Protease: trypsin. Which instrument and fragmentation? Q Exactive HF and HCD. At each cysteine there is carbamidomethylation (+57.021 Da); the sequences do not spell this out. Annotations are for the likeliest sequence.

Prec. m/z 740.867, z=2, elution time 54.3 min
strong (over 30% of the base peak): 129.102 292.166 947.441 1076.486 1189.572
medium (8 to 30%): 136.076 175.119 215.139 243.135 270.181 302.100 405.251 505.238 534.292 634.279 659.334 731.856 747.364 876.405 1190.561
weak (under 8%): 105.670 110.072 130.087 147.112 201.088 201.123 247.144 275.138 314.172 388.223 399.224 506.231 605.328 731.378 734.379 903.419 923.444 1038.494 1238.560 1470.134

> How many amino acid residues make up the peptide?
It has 13 residues.

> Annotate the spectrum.
mz,ion
1189.572,y_11
292.166,b_2
1076.486,y_10
947.441,y_9
405.251,b_3
747.364,y_7
136.076,Y immonium
876.405,y_8
634.279,y_6
659.334,y_12++
505.238,y_5
175.119,y_1
215.139,int LE-CO
731.856,prec-H2O++
243.135,int LE
534.292,b_4
275.138,b_2-NH3
605.328,b_5
734.379,b_6
201.088,int EA
388.223,b_3-NH3
314.172,int LEA

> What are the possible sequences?
YKLEAEIEGSGER
Posterior probability: 0.99

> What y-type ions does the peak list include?
y1, y5, y6, y7, y8, y9, y10, y11 and y12.

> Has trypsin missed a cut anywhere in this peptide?
Yes, 1: after K2.